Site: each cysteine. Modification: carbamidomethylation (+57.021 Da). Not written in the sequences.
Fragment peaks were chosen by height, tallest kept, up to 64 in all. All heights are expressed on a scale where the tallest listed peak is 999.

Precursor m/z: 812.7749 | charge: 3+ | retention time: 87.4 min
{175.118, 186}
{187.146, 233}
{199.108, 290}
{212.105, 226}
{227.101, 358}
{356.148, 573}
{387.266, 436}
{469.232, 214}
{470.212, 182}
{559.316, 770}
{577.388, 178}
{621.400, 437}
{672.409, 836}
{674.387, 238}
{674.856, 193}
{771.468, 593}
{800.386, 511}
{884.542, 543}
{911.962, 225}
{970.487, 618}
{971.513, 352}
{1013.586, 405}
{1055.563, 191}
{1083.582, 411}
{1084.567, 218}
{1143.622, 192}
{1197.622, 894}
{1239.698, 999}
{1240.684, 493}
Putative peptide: TIRDGQEVALNPEELVLGDVIR
Certainty: 50%
Other possibilities: TIRDGQEVALNPEELVIGDVIR (50%)
The I/L forms fit the peaks equally well.
Neutral mass: 2435.303 Da
Peak labels, assuming the first: {"y1": 175.12, "a2": 187.15, "int. PE-CO": 199.11, "int. PE": 227.10, "y3": 387.27, "b4-NH3": 469.23, "y5": 559.32, "y6": 672.41, "y7": 771.47, "b7": 800.39, "y8": 884.54, "b9": 970.49, "y9": 1013.59, "b10": 1083.58, "b11": 1197.62, "y11": 1239.70}

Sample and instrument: The biological material was derived from Streptococcus pneumoniae TIGR4. Experimental condition: strain: TIGR4; material: purified 70S ribosome; genotype: wild type; extract: in-gel trypsin digest, three gel slices. The digesting enzyme was trypsin. The mass spectrometer used for acquisition was Q Exactive HF.